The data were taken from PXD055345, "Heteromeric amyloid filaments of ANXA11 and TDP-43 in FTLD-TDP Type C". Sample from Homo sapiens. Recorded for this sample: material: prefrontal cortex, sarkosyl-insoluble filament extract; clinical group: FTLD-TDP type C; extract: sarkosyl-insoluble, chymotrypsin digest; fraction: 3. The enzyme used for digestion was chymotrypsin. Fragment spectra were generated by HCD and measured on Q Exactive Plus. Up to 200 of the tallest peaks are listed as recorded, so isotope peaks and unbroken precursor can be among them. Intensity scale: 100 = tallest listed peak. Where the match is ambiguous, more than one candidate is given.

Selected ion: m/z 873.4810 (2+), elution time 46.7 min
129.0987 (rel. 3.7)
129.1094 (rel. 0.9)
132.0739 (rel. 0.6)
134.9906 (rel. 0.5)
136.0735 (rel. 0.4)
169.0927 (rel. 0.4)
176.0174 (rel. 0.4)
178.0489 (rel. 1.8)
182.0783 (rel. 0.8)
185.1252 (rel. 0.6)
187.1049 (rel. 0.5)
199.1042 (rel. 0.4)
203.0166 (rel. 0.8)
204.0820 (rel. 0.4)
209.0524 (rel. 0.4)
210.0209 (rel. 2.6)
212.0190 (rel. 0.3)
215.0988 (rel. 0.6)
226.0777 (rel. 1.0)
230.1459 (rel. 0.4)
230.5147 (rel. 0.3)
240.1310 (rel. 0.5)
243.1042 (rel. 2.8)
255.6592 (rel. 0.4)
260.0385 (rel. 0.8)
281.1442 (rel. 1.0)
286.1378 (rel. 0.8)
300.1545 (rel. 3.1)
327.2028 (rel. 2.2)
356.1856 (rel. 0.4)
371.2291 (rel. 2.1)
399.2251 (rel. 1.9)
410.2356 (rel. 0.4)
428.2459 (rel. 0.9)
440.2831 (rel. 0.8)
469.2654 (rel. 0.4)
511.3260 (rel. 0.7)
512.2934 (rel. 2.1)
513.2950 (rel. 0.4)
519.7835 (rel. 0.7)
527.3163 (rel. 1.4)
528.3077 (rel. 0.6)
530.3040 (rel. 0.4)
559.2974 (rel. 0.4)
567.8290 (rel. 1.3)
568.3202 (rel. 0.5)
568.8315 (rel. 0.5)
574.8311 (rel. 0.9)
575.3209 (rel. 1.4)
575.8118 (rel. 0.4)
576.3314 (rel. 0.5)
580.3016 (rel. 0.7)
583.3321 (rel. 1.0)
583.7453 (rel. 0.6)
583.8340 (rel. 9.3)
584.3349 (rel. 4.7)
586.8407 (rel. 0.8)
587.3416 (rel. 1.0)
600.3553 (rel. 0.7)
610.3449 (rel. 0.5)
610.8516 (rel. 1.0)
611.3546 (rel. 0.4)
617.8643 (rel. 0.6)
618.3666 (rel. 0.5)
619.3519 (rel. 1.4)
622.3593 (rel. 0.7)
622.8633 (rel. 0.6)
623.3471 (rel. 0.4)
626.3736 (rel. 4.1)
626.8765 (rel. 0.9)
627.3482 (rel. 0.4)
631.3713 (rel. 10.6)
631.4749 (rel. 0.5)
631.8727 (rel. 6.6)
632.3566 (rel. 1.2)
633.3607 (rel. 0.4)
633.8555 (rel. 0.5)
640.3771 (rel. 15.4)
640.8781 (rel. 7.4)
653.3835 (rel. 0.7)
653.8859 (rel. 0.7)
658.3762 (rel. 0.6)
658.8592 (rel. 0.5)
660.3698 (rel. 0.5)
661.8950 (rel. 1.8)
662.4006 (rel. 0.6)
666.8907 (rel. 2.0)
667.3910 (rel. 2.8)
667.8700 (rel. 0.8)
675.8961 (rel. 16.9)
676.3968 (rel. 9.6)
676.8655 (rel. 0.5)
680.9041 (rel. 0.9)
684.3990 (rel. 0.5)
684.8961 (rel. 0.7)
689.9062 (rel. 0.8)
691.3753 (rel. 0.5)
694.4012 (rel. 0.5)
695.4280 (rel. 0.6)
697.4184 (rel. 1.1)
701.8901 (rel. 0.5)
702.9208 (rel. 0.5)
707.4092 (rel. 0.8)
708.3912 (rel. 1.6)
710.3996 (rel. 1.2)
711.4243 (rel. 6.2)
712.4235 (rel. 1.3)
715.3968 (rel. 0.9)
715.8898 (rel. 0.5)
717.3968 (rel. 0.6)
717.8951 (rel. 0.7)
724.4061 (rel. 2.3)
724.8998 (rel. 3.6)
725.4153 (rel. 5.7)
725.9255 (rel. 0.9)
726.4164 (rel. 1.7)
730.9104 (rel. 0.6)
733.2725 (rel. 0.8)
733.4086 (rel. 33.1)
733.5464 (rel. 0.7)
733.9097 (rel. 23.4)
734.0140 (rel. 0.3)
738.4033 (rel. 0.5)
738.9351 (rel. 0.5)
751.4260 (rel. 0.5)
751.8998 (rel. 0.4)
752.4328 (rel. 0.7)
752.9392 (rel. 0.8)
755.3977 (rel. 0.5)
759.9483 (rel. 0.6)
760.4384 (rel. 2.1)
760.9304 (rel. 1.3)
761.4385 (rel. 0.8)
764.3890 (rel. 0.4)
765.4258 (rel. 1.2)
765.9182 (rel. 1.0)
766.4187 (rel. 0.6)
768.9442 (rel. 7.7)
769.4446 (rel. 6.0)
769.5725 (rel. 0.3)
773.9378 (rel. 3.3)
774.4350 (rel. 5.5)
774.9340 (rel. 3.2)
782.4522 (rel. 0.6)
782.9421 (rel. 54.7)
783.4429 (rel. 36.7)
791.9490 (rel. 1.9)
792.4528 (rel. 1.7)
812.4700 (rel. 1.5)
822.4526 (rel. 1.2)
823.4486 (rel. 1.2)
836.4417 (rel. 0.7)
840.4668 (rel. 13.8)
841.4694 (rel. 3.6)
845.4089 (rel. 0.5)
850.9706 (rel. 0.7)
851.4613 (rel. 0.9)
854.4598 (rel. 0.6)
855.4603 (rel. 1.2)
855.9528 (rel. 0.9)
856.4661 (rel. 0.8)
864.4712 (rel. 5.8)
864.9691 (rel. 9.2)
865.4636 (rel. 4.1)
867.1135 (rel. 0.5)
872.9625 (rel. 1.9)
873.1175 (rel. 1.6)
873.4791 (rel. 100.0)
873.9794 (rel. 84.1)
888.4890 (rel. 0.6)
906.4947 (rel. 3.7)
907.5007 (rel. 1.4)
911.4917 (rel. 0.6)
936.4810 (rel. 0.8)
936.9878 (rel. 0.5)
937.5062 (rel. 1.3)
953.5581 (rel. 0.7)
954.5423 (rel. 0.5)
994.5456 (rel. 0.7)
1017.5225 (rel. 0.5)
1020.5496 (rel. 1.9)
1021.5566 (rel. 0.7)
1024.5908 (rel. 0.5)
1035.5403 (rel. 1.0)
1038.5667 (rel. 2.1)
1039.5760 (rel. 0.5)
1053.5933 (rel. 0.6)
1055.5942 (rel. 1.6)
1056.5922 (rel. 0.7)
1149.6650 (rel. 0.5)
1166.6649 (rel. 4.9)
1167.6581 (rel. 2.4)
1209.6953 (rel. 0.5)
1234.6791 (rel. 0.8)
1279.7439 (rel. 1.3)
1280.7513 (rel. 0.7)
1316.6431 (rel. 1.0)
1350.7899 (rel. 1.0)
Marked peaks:
ion	m/z
y1 +Y	182.0783
y2 +V	281.1442
y5 +LAD	580.3016
y6 +K	708.3912
y8 +PT	906.4947
y9 +E	1035.5403
y11 +AK	1234.6791
y13 2+ +LR	752.4328
b2 +NQ	243.1042
b3 +L	356.1856
b4 +R	512.2934
b5 +A	583.3321
b6 +K	711.4243
b7 +E	840.4668
b8 +P	937.5062
b8 2+	469.2654
b9 +T	1038.5667
b9 2+	519.7835
b10 +K	1166.6649
b10 2+	583.8340
b11 +L	1279.7439
b11 2+	640.3771
b12 +A	1350.7899
b12 2+	675.8961
b13 2+ +D	733.4086
b14 2+ +V	782.9421
y6-NH3	691.3753
y8-H2O	888.4890
y9-H2O	1017.5225
b2-NH3	226.0777
b6-NH3	694.4012
b7-H2O	822.4526
b7-NH3	823.4486
b9-H2O	1020.5496
b10-H2O 2+	574.8311
b10-NH3 2+	575.3209
b11-H2O 2+	631.3713
b12-H2O 2+	666.8907
b12-NH3 2+	667.3910
b13-H2O 2+	724.4061
b13-NH3 2+	724.8998
b14-H2O 2+	773.9378
b14-NH3 2+	774.4350
a7	812.4700
parent-H2O 2+	864.4712
parent-NH3 2+	864.9691
parent 2+	873.4791
int(ADV)	286.1378
int(LAD)	300.1545
int(PTK)	327.2028
int(LADV)	399.2251
int(PTKL)	440.2831
int(PTKLA)	511.3260
immonium Y	136.0735
b4 iso1	513.2950
b10 2+ iso1	584.3349
b11-H2O 2+ iso1	631.8727
b11 2+ iso1	640.8781
b12 2+ iso1	676.3968
b6 iso1	712.4235
b13 2+ iso1	733.9097
y13 2+ iso1	752.9392
b14-NH3 2+ iso1	774.9340
b14 2+ iso1	783.4429
b7 iso1	841.4694
parent-NH3 2+ iso1	865.4636
parent 2+ iso1	873.9794
y8 iso1	907.5007
b9-H2O iso1	1021.5566
b9 iso1	1039.5760
b10 iso1	1167.6581
b11 iso1	1280.7513
Ranked matches:
- NQLRAKEPTKLADVY (confidence 99%)
Calculated monoisotopic mass: 1744.9472 Da | Precursor error: +0.2 ppm | Intensity explained: 82% | Bond coverage: 13 of 14 | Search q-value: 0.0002 | Organism: Homo sapiens | Measured neutral mass: 1744.947 Da | Order not shown by the fragments: N1-Q2